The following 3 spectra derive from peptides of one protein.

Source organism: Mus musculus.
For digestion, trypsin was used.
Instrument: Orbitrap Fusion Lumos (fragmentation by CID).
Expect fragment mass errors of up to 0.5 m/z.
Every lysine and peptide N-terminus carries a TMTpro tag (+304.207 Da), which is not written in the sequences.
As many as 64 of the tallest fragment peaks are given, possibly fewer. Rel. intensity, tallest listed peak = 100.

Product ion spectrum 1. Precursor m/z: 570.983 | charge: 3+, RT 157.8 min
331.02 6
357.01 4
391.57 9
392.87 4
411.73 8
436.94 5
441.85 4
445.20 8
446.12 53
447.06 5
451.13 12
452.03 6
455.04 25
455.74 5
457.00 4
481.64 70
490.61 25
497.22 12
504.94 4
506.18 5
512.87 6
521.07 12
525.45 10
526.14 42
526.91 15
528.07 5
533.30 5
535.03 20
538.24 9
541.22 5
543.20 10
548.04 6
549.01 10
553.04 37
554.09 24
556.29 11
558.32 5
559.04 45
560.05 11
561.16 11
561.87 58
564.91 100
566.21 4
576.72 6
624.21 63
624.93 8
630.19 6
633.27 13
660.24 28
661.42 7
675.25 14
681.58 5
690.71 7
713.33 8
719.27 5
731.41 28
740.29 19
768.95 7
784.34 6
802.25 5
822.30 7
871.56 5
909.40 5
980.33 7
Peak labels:
m/z 331.02: y3 +VGR
m/z 446.12: y4 +D
m/z 559.04: y5 +L
m/z 660.24: y6 +T
m/z 802.25: y8 +AA
m/z 445.20: y9++ +S
m/z 675.25: b4
m/z 822.30: b5 +F
m/z 909.40: b6 +S
m/z 980.33: b7 +A
m/z 490.61: b7++
m/z 526.14: b8++ +A
m/z 633.27: b10++ +TL
m/z 690.71: b11++ +D
m/z 740.29: b12++ +V
m/z 768.95: b13++ +G
m/z 541.22: y5-H2O
m/z 481.64: b7-H2O++
m/z 624.21: b10-H2O++
m/z 731.41: y7 or b12-H2O++
m/z 564.91: precursor-H2O+++
m/z 447.06: y4 iso1
m/z 560.05: y5 iso1
m/z 661.42: y6 iso1
Sequence: LAADFSAATLDVGR, near certain, 99%

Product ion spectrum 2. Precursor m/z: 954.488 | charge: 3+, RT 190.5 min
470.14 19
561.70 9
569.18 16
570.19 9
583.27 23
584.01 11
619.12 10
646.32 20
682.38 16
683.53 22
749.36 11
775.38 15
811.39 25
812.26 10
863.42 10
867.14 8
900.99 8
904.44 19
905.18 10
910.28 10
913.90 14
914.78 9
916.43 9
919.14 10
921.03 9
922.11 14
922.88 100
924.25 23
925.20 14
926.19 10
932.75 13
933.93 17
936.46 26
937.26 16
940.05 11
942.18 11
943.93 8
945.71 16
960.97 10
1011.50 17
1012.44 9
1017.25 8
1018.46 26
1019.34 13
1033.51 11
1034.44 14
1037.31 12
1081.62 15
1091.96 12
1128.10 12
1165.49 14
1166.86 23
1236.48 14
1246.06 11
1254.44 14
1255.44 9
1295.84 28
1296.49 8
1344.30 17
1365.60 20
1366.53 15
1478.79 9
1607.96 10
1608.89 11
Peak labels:
m/z 470.14: y4
m/z 569.18: y5 +V
m/z 682.38: y6 +I
m/z 811.39: y7 +E
m/z 1011.50: y9 +SL
m/z 749.36: y13++
m/z 922.88: y16++ +FAE
m/z 646.32: b3 +EVI
m/z 775.38: b4 +E
m/z 904.44: b5 +E
m/z 1018.46: b6 +N
m/z 1165.49: b7 +F
m/z 1236.48: b8 +A
m/z 1365.60: b9 +E
m/z 1478.79: b10 +L
m/z 1344.30: b21++
m/z 1081.62: b16-H2O++
m/z 812.26: y7 iso1
m/z 1012.44: y9 iso1
m/z 1019.34: b6 iso1
m/z 1366.53: b9 iso1
Sequence: EVIEENFAELEDQSLEIVSAHR, near certain, 99%

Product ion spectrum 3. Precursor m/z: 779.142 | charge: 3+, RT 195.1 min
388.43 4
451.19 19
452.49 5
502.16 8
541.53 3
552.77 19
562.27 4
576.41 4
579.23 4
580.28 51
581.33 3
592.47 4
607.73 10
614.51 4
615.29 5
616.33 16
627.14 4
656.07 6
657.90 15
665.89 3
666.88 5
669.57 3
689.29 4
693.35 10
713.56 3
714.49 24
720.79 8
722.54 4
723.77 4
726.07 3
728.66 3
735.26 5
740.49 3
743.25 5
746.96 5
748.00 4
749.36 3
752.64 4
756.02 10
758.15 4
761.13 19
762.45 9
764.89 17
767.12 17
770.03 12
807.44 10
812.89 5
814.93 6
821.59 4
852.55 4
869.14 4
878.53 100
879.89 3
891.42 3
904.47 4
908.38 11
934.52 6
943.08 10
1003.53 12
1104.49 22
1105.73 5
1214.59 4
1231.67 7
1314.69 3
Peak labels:
m/z 451.19: y1 +K
m/z 580.28: y2 +E
m/z 693.35: y3 +I
m/z 807.44: y4 +N
m/z 908.38: y5 +T
m/z 1231.67: y8 +PLL
m/z 616.33: y8++
m/z 666.88: y9++ +T
m/z 576.41: b3 +LSA
m/z 689.29: b4 +L
m/z 904.47: b6 +SQ
m/z 1003.53: b7 +V
m/z 1104.49: b8 +T
m/z 552.77: b8++
m/z 1314.69: b10 +PL
m/z 714.49: b11++ +L
m/z 764.89: b12++ +T
m/z 878.53: b14++ +NI
m/z 943.08: b15++ +E
m/z 562.27: y2-H2O
m/z 891.42: y5-NH3
m/z 756.02: b12-H2O++
m/z 812.89: b13-H2O++
m/z 657.90: b10++ or y9-H2O++
m/z 581.33: y2 iso1
Sequence: LSALSQVTPLLTNIEK, near certain, 99%

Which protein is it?
LINE-1 type transposase domain-containing protein 1 (L1td1, Q587J6).

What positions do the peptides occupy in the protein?
LAADFSAATLDVGR (205-218), LSALSQVTPLLTNIEK (494-509), EVIEENFAELEDQSLEIVSAHR (642-663).

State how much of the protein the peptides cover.
7% (52 of 782 residues).